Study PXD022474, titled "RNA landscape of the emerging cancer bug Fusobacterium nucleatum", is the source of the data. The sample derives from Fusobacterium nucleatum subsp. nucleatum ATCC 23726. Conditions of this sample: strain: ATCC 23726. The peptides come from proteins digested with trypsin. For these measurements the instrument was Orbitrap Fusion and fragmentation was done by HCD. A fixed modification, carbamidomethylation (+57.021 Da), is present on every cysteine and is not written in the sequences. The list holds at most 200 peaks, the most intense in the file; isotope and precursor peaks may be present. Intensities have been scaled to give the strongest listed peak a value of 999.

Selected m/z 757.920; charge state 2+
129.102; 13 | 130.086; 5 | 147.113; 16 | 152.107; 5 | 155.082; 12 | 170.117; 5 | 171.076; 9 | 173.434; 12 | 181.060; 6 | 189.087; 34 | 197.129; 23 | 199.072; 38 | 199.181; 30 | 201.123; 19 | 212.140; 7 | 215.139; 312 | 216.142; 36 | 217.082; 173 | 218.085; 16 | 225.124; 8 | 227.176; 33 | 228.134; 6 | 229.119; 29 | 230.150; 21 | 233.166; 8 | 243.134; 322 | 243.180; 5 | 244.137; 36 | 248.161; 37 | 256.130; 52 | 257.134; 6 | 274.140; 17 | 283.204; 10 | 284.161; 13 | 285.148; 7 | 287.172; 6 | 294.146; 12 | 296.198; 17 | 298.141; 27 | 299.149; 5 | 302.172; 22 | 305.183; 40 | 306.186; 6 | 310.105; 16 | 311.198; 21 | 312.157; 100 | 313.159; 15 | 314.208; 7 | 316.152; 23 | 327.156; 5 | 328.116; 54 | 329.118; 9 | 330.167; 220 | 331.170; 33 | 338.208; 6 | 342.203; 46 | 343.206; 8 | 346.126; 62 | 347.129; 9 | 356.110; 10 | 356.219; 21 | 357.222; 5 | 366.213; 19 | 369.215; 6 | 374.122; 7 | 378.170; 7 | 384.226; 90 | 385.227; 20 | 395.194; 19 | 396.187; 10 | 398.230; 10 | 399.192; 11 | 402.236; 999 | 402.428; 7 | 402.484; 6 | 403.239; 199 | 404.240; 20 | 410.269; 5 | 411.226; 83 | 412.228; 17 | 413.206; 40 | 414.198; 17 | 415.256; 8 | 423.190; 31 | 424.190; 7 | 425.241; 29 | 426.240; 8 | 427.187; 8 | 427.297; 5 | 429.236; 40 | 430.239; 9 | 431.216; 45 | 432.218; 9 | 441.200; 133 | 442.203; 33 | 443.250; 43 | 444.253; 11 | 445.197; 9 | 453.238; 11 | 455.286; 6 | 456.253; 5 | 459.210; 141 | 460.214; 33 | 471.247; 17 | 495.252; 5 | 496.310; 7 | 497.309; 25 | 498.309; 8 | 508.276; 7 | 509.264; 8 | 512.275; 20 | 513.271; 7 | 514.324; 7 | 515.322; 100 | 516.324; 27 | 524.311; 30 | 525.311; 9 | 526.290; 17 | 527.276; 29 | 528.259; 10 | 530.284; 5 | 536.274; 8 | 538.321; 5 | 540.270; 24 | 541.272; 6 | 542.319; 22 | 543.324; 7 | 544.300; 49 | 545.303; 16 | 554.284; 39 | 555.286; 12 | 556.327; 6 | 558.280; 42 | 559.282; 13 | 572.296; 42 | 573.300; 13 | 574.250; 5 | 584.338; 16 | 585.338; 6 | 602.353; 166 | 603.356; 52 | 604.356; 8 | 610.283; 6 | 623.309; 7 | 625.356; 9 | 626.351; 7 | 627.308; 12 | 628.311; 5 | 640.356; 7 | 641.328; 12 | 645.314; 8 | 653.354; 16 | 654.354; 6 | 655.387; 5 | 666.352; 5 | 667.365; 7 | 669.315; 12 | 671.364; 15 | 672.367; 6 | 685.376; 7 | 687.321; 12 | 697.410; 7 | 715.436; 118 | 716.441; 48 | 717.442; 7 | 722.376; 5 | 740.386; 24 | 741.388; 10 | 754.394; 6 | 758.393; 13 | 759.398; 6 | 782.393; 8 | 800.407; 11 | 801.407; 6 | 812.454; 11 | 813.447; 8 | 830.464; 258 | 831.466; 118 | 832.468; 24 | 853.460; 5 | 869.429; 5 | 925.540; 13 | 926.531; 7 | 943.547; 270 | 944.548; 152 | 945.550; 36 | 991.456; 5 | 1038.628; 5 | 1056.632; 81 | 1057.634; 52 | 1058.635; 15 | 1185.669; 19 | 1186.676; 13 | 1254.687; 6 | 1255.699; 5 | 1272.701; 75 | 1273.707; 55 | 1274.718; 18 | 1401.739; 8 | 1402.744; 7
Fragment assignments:
- y_1 +K, 147.113
- y_2 +T, 248.161
- y_3 +G, 305.183
- y_4 +P, 402.236
- y_5 +L, 515.322
- y_6 +S, 602.353
- y_7 +I, 715.436
- y_8 +D, 830.464
- y_9 +I, 943.547
- y_10 +I, 1056.632
- y_11 +E, 1185.669
- y_12 +S, 1272.701
- y_13 +E, 1401.739
- b_2 +LE, 243.134
- b_3 +S, 330.167
- b_4 +E, 459.210
- b_5 +I, 572.296
- b_6 +I, 685.376
- b_7 +D, 800.407
- y_1-H2O, 129.102
- y_1-NH3, 130.086
- y_2-H2O, 230.150
- y_3-H2O, 287.172
- y_4-H2O, 384.226
- y_5-H2O, 497.309
- y_6-H2O, 584.338
- y_8-H2O, 812.454
- y_9-H2O, 925.540
- y_10-H2O, 1038.628
- y_12-H2O, 1254.687
- b_2-H2O, 225.124
- b_3-H2O, 312.157
- b_4-H2O, 441.200
- b_5-H2O, 554.284
- b_6-H2O, 667.365
- b_7-H2O, 782.393
- a_2, 215.139
- a_3, 302.172
- a_4, 431.216
- a_5, 544.300
- internal-PG, 155.082
- internal-ES-CO, 189.087
- internal-ES-H2O, 199.072
- internal-II-CO, 199.181
- internal-IS, 201.123
- internal-ES, 217.082
- internal-II, 227.176
- internal-ID, 229.119
- internal-PGT, 256.130
- internal-ISL-H2O, 296.198
- internal-DIS-H2O, 298.141
- internal-ISL, 314.208
- internal-DIS, 316.152
- internal-ESE-H2O, 328.116
- internal-EII-H2O, 338.208
- internal-IID, 342.203
- internal-ESE, 346.126
- internal-EII, 356.219
- internal-LPGT, 369.215
- internal-IDIS, 429.236
- internal-SEII, 443.250
- internal-IIDI, 455.286
- internal-EIID, 471.247
- a_2 isotope, 216.142
- internal-ES isotope, 218.085
- b_2 isotope, 244.137
- internal-PGT isotope, 257.134
- y_3 isotope, 306.186
- b_3-H2O isotope, 313.159
- internal-ESE-H2O isotope, 329.118
- b_3 isotope, 331.170
- internal-IID isotope, 343.206
- internal-ESE isotope, 347.129
- internal-EII isotope, 357.222
- y_4-H2O isotope, 385.227
- y_4 isotope, 403.239
- y_4 2nd isotope, 404.240
- internal-IDIS isotope, 430.239
- a_4 isotope, 432.218
- b_4-H2O isotope, 442.203
- internal-SEII isotope, 444.253
- b_4 isotope, 460.214
- y_5-H2O isotope, 498.309
- y_5 isotope, 516.324
- a_5 isotope, 545.303
- b_5-H2O isotope, 555.286
- b_5 isotope, 573.300
- y_6-H2O isotope, 585.338
- y_6 isotope, 603.356
- y_6 2nd isotope, 604.356
- y_7 isotope, 716.441
- y_7 2nd isotope, 717.442
- b_7 isotope, 801.407
- y_8 isotope, 831.466
- y_8 2nd isotope, 832.468
- y_9 isotope, 944.548
- y_9 2nd isotope, 945.550
- y_10 isotope, 1057.634
- y_10 2nd isotope, 1058.635
- y_11 isotope, 1186.676
- y_12-H2O isotope, 1255.699
- y_12 isotope, 1273.707
- y_12 2nd isotope, 1274.718
- y_13 isotope, 1402.744
Peptide: LESEIIDISLPGTK (prob. 0.99)
Modifications: none
Intensity explained: 84%
Cleavages seen: 13 of 13
Organism: Fusobacterium nucleatum
Measured neutral mass: 1513.825 Da